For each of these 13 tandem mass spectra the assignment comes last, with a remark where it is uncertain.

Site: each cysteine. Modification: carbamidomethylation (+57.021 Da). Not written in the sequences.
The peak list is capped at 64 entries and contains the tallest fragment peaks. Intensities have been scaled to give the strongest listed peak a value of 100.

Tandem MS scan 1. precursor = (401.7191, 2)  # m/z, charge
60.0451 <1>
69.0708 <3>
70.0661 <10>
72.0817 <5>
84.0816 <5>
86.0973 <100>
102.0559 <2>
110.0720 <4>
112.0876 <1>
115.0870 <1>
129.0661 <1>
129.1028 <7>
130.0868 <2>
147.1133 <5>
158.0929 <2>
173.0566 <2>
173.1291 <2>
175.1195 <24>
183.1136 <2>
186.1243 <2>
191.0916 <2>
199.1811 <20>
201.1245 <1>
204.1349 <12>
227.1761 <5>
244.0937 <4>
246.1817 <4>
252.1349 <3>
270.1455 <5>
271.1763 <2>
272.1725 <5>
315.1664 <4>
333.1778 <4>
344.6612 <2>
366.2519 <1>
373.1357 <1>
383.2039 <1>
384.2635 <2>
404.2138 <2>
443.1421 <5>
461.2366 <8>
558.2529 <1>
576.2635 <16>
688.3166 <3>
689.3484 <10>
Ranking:
* ILDGAEGK [99%]
Precursor neutral mass: 801.424 Da | Residues the ladder does not order: none
Assignments: 84.0816 K-NH3 immonium, 86.0973 L/I immonium, 102.0559 E immonium, 129.0661 internal GA, 129.1028 y1-H2O, 130.0868 y1-NH3, 147.1133 y1, 173.0566 internal DG, 186.1243 y2-H2O, 199.1811 a2, 204.1349 y2, 227.1761 b2, 244.0937 internal DGA, 315.1664 y3-H2O, 333.1778 y3, 373.1357 internal DGAE, 404.2138 y4, 461.2366 y5, 558.2529 y6-H2O, 576.2635 y6, 689.3484 y7

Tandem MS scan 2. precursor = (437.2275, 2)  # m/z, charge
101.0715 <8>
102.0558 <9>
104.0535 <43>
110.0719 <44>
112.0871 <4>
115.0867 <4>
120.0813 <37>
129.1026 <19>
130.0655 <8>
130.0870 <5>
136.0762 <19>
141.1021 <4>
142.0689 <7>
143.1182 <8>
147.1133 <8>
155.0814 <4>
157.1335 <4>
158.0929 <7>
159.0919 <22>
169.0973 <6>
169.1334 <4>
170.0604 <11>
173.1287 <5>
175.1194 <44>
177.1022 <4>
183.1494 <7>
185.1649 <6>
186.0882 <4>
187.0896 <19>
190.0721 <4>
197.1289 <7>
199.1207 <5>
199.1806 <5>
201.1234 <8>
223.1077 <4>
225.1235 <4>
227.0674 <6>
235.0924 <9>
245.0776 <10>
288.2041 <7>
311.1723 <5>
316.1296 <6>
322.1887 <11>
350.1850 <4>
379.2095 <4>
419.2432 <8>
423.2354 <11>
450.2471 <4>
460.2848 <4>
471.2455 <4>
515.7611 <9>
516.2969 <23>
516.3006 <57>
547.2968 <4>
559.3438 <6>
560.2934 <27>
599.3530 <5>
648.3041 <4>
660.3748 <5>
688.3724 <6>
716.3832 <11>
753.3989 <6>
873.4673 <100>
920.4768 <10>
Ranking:
* EDIPMLR [85%]
Precursor neutral mass: 872.440 Da | Residues the ladder does not order: E1-D2
Assignments: 102.0558 a1, 104.0535 M immonium, 112.0871 R-NH3 immonium, 158.0929 y1-NH3, 175.1194 y1, 227.0674 b2-H2O, 245.0776 b2, 288.2041 y2, 419.2432 y3, 516.2969 y4

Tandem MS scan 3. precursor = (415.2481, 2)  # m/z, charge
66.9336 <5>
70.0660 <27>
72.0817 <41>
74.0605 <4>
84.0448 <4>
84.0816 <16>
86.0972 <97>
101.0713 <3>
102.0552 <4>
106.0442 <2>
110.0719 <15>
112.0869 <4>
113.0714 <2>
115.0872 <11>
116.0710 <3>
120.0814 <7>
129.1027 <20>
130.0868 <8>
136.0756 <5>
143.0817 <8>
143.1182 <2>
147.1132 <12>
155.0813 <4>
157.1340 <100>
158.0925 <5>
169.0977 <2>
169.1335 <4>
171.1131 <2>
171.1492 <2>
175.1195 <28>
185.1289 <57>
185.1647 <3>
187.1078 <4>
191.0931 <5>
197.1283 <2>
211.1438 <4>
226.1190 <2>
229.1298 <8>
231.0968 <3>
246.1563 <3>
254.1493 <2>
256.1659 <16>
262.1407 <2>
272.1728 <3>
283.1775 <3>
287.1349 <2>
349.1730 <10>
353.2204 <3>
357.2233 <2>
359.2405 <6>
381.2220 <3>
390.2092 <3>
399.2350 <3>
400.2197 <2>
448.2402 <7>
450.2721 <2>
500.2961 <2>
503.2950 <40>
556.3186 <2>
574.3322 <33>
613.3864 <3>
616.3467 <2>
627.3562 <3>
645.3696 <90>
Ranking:
* ALAASGIAR [85%]
Precursor neutral mass: 828.482 Da | Residues the ladder does not order: A1-L2, S5-G6
Assignments: 86.0972 L/I immonium, 112.0869 R-NH3 immonium, 115.0872 internal AA-CO, 143.0817 internal AA, 143.1182 internal GI-CO, 157.1340 a2, 158.0925 y1-NH3, 171.1131 internal GI, 175.1195 y1, 185.1289 b2, 229.1298 y2-NH3, 246.1563 y2, 256.1659 b3, 287.1349 internal AASG, 359.2405 y3, 399.2350 y4-NH3, 503.2950 y5, 556.3186 y6-H2O, 574.3322 y6, 627.3562 y7-H2O, 645.3696 y7

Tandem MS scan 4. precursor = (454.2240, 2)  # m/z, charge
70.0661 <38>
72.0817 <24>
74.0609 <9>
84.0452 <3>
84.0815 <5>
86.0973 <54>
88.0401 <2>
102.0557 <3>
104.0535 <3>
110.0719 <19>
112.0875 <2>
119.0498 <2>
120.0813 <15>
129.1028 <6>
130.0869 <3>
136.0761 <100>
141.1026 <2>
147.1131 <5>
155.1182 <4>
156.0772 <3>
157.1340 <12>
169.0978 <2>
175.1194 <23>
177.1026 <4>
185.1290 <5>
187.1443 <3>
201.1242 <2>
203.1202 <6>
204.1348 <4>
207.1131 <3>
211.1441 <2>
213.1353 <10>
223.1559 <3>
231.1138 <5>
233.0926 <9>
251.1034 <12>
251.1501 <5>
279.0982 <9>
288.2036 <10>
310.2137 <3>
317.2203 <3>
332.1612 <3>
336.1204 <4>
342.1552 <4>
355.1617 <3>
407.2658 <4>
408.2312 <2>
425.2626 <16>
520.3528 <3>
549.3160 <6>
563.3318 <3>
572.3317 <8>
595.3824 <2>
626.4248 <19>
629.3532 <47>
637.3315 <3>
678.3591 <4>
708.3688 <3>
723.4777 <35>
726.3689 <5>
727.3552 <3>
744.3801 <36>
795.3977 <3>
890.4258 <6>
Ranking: no peptide assigned
Precursor neutral mass: 906.433 Da

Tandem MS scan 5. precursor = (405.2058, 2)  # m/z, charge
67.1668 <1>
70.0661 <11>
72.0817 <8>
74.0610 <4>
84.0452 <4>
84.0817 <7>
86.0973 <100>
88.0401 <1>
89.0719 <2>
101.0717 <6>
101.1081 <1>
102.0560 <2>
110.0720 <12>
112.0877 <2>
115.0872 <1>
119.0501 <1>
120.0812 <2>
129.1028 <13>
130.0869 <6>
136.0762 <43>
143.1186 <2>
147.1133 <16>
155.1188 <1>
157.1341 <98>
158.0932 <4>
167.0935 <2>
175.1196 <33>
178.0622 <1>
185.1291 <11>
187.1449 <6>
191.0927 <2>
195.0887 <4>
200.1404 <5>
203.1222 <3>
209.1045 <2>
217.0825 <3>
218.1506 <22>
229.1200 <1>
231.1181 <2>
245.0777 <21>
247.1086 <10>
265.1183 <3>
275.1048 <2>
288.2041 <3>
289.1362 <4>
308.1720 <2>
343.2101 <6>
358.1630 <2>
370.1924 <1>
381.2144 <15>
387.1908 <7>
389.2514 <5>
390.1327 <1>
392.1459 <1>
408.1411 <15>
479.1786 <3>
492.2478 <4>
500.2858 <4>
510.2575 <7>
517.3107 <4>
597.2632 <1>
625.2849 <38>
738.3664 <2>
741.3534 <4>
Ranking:
* AIDEYAK [95%]
Precursor neutral mass: 808.397 Da | Residues the ladder does not order: none
Assignments: 84.0452 E-H2O immonium, 84.0817 K-NH3 immonium, 86.0973 L/I immonium, 88.0401 D immonium, 101.1081 K immonium, 102.0560 E immonium, 129.1028 y1-H2O, 130.0869 y1-NH3, 136.0762 Y immonium, 147.1133 y1, 157.1341 a2, 185.1291 b2, 200.1404 y2-H2O, 217.0825 internal DE-CO, 218.1506 y2, 229.1200 internal ID, 245.0777 internal DE, 358.1630 internal IDE, 381.2144 y3, 390.1327 internal DEY-H2O, 408.1411 internal DEY, 479.1786 internal DEYA, 492.2478 y4-H2O, 510.2575 y4, 625.2849 y5, 738.3664 y6

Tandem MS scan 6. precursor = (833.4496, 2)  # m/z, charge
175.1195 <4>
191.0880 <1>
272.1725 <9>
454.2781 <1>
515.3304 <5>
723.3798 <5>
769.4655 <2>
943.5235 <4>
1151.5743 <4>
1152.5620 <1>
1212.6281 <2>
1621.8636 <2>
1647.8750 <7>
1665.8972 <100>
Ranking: no peptide assigned
Precursor neutral mass: 1664.885 Da

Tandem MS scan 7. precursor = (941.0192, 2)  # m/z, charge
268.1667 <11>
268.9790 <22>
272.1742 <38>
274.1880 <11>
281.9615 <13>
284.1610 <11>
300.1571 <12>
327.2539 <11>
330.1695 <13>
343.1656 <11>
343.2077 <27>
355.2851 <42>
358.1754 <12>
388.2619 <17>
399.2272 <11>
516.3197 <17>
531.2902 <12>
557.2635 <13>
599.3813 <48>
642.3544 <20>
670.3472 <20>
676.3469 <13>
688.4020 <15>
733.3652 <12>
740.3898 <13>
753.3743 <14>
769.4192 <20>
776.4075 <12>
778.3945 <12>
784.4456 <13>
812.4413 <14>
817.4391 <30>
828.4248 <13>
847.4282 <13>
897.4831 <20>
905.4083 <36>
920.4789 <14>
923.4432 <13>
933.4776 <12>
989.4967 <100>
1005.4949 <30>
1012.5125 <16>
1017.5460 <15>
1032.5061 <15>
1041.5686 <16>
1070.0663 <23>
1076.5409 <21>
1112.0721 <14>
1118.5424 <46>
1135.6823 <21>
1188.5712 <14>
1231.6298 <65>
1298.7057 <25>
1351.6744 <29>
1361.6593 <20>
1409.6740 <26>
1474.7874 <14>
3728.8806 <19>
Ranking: unidentified
Precursor neutral mass: 1880.024 Da

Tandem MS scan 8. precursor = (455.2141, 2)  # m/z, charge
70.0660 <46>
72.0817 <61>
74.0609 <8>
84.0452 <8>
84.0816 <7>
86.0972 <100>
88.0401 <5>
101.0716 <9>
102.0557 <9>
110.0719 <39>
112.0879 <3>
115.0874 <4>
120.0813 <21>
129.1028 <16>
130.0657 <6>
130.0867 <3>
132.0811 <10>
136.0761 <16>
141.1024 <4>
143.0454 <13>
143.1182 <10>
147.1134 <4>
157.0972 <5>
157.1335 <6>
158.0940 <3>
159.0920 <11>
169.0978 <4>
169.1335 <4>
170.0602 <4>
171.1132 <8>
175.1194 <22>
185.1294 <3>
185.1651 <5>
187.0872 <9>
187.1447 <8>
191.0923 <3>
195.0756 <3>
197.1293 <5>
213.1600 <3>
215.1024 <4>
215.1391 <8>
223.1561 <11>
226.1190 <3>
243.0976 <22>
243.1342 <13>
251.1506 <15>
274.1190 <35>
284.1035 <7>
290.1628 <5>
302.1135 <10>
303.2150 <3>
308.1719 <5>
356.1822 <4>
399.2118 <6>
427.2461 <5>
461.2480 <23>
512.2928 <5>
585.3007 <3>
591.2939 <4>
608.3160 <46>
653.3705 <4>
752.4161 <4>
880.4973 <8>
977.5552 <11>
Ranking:
* DWFGQTR [30%]
Precursor neutral mass: 908.414 Da
Assignments: 74.0609 T immonium, 84.0452 Q-NH3 immonium, 88.0401 a1, 101.0716 Q immonium, 112.0879 R-NH3 immonium, 120.0813 F immonium, 158.0940 y1-NH3, 159.0920 W immonium, 175.1194 y1, 274.1190 a2, 284.1035 b2-H2O, 302.1135 b2, 461.2480 y4, 591.2939 y5-NH3, 608.3160 y5

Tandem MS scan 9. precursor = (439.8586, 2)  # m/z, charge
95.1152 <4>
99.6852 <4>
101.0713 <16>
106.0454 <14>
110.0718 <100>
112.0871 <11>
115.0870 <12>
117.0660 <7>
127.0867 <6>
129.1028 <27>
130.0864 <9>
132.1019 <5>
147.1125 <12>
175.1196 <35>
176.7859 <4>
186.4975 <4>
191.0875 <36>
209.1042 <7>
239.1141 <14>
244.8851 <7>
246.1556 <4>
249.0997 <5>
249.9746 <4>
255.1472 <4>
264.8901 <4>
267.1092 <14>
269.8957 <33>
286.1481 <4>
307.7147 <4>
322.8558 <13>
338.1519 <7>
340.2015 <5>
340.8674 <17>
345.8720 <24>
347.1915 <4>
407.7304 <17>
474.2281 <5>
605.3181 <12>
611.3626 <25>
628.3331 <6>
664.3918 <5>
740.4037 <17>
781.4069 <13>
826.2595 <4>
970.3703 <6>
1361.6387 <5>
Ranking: no confident match
Precursor neutral mass: 877.703 Da

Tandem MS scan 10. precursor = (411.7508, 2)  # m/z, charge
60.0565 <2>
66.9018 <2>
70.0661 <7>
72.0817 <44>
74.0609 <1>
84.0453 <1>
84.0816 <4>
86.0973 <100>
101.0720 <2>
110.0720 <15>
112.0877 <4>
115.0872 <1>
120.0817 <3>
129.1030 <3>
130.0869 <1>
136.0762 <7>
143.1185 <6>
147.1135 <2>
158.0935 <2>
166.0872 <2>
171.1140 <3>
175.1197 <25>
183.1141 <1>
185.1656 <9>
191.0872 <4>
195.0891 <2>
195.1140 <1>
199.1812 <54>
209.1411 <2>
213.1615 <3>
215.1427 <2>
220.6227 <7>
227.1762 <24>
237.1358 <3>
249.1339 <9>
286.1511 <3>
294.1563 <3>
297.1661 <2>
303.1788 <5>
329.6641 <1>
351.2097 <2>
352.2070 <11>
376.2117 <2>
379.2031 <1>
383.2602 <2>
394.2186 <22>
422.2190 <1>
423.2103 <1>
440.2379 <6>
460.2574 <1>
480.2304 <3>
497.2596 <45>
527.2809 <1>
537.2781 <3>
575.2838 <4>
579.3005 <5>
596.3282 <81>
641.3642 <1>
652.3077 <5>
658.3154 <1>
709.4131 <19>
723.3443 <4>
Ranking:
* LLVGHQR [98%]
Precursor neutral mass: 821.487 Da | Residues the ladder does not order: none
Assignments: 72.0817 V immonium, 84.0453 Q-NH3 immonium, 86.0973 L/I immonium, 101.0720 Q immonium, 110.0720 H immonium, 112.0877 R-NH3 immonium, 158.0935 y1-NH3, 175.1197 y1, 185.1656 internal LV-CO, 195.0891 internal GH, 199.1812 a2, 213.1615 internal LV, 227.1762 b2, 249.1339 y4 2+, 286.1511 y2-NH3, 294.1563 internal VGH, 303.1788 y2, 422.2190 internal VGHQ, 423.2103 y3-NH3, 440.2379 y3, 480.2304 y4-NH3, 497.2596 y4, 579.3005 y5-NH3, 596.3282 y5, 709.4131 y6

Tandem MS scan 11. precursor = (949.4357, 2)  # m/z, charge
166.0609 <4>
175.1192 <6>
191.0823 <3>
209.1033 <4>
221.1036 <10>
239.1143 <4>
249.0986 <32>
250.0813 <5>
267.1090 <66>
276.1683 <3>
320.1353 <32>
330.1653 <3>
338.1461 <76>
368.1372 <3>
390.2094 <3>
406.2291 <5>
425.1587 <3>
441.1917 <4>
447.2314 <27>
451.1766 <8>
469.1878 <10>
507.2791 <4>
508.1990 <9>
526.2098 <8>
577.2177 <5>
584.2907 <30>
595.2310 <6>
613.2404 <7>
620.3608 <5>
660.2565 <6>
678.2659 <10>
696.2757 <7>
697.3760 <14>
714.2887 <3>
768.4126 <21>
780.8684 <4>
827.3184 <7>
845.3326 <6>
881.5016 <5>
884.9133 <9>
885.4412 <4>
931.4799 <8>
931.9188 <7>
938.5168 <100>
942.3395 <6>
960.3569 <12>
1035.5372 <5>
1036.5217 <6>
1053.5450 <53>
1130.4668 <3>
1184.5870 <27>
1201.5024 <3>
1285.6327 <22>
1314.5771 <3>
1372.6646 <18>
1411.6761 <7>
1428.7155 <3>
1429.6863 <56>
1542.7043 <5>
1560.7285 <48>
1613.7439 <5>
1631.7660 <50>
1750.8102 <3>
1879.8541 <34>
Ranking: no confident match
Precursor neutral mass: 1896.857 Da

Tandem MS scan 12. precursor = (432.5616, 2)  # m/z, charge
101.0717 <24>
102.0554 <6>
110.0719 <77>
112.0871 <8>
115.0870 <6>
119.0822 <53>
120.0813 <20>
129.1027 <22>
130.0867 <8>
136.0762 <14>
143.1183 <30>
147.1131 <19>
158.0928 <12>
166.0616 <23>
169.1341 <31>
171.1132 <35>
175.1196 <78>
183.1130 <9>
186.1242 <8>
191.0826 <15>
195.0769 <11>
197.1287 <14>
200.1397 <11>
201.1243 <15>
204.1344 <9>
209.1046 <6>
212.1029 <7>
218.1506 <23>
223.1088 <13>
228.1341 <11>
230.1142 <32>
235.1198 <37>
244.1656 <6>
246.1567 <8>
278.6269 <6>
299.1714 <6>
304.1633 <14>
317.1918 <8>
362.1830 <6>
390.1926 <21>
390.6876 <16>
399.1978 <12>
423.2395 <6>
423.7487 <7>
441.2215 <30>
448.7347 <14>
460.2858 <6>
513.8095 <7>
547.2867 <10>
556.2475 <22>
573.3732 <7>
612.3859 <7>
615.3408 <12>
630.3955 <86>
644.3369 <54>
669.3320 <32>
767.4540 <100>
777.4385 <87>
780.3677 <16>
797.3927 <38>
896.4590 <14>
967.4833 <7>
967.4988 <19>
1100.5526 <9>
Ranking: no peptide assigned
Precursor neutral mass: 863.109 Da

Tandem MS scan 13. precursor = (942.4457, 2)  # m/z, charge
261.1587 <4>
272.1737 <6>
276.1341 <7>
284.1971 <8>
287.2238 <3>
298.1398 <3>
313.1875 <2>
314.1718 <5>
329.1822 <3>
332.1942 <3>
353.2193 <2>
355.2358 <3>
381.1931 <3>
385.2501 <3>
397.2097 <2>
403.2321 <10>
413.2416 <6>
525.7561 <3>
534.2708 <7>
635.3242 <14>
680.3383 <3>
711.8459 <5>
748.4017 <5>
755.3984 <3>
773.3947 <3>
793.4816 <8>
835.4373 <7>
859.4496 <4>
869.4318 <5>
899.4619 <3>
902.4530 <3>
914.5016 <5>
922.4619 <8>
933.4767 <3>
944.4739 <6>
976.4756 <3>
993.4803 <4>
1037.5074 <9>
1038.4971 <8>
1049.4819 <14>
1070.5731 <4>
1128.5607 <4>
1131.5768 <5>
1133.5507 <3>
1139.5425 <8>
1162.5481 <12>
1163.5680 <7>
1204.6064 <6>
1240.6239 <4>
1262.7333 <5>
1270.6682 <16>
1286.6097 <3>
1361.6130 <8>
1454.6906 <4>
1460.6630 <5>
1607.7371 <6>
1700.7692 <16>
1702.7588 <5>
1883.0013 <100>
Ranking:
* VLTADGTSSPGFAWFDGR [45%]
* FQFGGSEWGELEGVANR at M+1 [5%]
More than one peptide fits the precursor and some of the fragments.
Precursor neutral mass: 1882.877 Da
Assignments (best match): 385.2501 b4, 1133.5507 b12, 1139.5425 y10, 1204.6064 b13

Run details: Source species: Streptomyces rimosus subsp. rimosus. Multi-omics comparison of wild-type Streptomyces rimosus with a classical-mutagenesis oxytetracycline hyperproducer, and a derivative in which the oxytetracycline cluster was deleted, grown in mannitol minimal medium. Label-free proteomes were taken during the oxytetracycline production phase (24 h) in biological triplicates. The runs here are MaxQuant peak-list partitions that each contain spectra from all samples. Protein digestion was performed with trypsin. Tandem mass spectra were obtained on Q Exactive HF. Processing: isotope clusters collapsed and converted to charge 1; other peaks left as measured.